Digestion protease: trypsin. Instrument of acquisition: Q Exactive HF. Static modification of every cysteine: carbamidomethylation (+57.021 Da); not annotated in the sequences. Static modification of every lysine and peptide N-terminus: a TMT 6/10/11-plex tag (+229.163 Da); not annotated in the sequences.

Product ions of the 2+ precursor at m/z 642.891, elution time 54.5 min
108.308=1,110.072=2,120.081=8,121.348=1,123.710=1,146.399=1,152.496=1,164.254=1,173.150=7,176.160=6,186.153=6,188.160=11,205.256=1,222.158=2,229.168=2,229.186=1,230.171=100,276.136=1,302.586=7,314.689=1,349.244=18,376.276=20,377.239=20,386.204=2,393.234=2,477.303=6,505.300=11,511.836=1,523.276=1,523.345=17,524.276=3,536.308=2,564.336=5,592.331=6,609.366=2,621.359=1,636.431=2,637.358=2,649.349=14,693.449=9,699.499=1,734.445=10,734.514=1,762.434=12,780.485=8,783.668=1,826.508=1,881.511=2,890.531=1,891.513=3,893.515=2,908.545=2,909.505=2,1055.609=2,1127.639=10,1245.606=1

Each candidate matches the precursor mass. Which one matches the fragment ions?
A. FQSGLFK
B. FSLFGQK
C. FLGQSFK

(A)
A count of matched b and y ions gives 12 for A, 4 for B and 6 for C.

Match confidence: very strong
Matched peaks: 120.081: F immonium, 230.171: intact tag, 349.244: a1, 376.276: y1, 377.239: b1, 386.204: int(QSGL), 477.303: a2, 505.300: b2, 523.345: y2, 564.336: a3, 592.331: b3, 621.359: a4, 636.431: y3, 649.349: b4, 693.449: y4, 734.445: a5, 762.434: b5, 780.485: y5, 881.511: a6, 890.531: y6-H2O, 891.513: y6-NH3, 908.545: y6, 909.505: b6